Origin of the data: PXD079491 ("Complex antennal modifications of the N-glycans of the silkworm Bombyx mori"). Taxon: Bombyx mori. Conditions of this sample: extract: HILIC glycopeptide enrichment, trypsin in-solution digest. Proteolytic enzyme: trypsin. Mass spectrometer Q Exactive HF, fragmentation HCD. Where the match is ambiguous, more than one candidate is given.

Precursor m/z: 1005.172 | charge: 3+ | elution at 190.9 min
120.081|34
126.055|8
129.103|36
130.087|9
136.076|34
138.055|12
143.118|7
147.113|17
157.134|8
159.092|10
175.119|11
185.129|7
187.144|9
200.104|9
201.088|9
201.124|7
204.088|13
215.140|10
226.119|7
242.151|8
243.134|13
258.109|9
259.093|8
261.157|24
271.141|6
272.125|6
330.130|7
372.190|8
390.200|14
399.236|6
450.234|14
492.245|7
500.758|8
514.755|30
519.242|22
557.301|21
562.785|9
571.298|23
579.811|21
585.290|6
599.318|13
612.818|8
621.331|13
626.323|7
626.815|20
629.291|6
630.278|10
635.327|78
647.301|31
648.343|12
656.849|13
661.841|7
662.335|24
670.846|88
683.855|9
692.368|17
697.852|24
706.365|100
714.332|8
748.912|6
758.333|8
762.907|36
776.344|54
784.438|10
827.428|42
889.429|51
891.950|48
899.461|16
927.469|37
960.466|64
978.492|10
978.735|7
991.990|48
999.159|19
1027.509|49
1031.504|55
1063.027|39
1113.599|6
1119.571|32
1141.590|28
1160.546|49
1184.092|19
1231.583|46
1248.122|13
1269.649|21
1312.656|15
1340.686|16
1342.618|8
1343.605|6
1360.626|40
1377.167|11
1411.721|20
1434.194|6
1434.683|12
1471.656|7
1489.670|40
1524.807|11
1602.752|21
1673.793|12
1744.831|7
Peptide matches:
* RLEAEK[Carbamidomethyl]DELQAALEEAEAALEQEENK - 0.75
* RLEAEKD[Carbamidomethyl]ELQAALEEAEAALEQEENK - 0.15
Same sequence; the site is what is uncertain.
Measured neutral mass: 3012.494 Da
Assignments (first sequence): y1-H2O = 129.103, y1-NH3 = 130.087, y1 = 147.113, int. AL-CO = 157.134, int. AL = 185.129, int. QA = 200.104, int. EA = 201.088, int. LE-CO = 215.140, int. LQ = 242.151, int. LE = 243.134, int. EQ = 258.109, int. EE = 259.093, y2 = 261.157, int. QAA = 271.141, int. AEA = 272.125, int. EAE = 330.130, y3-H2O = 372.190, y3 = 390.200, b3 = 399.236, b7++ = 450.234, b8++ = 514.755, y4 = 519.242, b9-NH3++ = 562.785, b9++ = 571.298, b5 = 599.318, b10-H2O++ = 626.323, b10-NH3++ = 626.815, y5-H2O = 629.291, y5-NH3 = 630.278, b10++ = 635.327, y5 = 647.301, b11-H2O++ = 661.841, b11-NH3++ = 662.335, b11++ = 670.846, b12-NH3++ = 697.852, b12++ = 706.365, y6-H2O = 758.333, b13++ = 762.907, y6 = 776.344, b6 = 784.438, b14++ = 827.428, y7 = 889.429, b15++ = 891.950, b7 = 899.461, b16++ = 927.469, y8 = 960.466, b17++ = 991.990, prec-H2O+++ = 999.159, b18++ = 1027.509, y9 = 1031.504, b19++ = 1063.027, a9 = 1113.599, b20++ = 1119.571, b9 = 1141.590, y10 = 1160.546, b21++ = 1184.092, y11 = 1231.583, b22++ = 1248.122, b10 = 1269.649, b11 = 1340.686, y12-H2O = 1342.618, y12-NH3 = 1343.605, y12 = 1360.626, b24++ = 1377.167, b12 = 1411.721, b25++ = 1434.194, y13-H2O = 1471.656, y13 = 1489.670, b13 = 1524.807, y14 = 1602.752, y15 = 1673.793, y16 = 1744.831